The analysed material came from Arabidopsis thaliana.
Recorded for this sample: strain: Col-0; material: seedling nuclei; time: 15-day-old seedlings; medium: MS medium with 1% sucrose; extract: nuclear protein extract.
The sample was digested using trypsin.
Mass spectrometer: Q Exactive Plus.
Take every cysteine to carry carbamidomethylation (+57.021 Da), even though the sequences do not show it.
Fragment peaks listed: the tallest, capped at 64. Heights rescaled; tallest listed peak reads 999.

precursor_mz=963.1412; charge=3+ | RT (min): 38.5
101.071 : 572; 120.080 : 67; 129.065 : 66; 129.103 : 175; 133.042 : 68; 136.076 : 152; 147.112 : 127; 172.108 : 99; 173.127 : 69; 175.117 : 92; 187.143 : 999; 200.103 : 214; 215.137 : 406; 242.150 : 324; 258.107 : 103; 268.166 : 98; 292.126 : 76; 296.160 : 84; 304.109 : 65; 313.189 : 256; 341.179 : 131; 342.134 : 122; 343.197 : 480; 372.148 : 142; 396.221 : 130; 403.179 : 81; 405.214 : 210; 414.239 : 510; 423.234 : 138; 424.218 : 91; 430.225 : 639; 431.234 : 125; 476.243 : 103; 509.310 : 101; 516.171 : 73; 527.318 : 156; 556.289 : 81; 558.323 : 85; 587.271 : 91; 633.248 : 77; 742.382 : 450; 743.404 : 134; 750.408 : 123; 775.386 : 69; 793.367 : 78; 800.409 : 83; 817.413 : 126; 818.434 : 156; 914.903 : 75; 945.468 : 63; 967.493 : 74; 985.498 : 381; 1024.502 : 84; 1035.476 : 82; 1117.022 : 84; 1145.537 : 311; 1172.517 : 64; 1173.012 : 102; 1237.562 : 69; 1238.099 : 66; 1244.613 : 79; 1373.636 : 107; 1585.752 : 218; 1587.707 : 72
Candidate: TLQALQYIQENPDEVCPAGW[+15.9949]KPGEK
Estimated probability: 0.75
Also possible: something else (confidence 0.25)
Neutral mass: 2886.402 Da
Ion assignments:
101.071 : 572 "Q immonium"; 120.080 : 67 "?"; 129.065 : 66 "int AG"; 129.103 : 175 "y_1-H2O"; 133.042 : 68 "C(cam) immonium"; 136.076 : 152 "Y immonium"; 147.112 : 127 "y_1"; 172.108 : 99 "int QA-CO"; 173.127 : 69 "?"; 175.117 : 92 "?"; 187.143 : 999 "a_2"; 200.103 : 214 "int QA"; 215.137 : 406 "b_2"; 242.150 : 324 "int LQ"; 258.107 : 103 "int QE"; 268.166 : 98 "?"; 292.126 : 76 "int QY"; 296.160 : 84 "?"; 304.109 : 65 "?"; 313.189 : 256 "?"; 341.179 : 131 "?"; 342.134 : 122 "?"; 343.197 : 480 "b_3"; 372.148 : 142 "int QEN"; 396.221 : 130 "b_4-H2O"; 403.179 : 81 "?"; 405.214 : 210 "int LQY"; 414.239 : 510 "b_4"; 423.234 : 138 "?"; 424.218 : 91 "?"; 430.225 : 639 "y_4"; 431.234 : 125 "?"; 476.243 : 103 "?"; 509.310 : 101 "b_5-H2O"; 516.171 : 73 "?"; 527.318 : 156 "b_5"; 556.289 : 81 "int PAGW[+15.9949]K"; 558.323 : 85 "y_5"; 587.271 : 91 "?"; 633.248 : 77 "?"; 742.382 : 450 "y_6-H2O"; 743.404 : 134 "?"; 750.408 : 123 "?"; 775.386 : 69 "?"; 793.367 : 78 "y_14 2+"; 800.409 : 83 "y_7-NH3"; 817.413 : 126 "y_7"; 818.434 : 156 "b_7"; 914.903 : 75 "y_16 2+"; 945.468 : 63 "?"; 967.493 : 74 "y_9-H2O"; 985.498 : 381 "y_9"; 1024.502 : 84 "?"; 1035.476 : 82 "y_18 2+"; 1117.022 : 84 "y_19 2+"; 1145.537 : 311 "y_10"; 1172.517 : 64 "y_20-NH3 2+"; 1173.012 : 102 "y_20-NH3 2+ iso1"; 1237.562 : 69 "y_21 2+"; 1238.099 : 66 "?"; 1244.613 : 79 "y_11"; 1373.636 : 107 "y_12"; 1585.752 : 218 "y_14"; 1587.707 : 72 "?"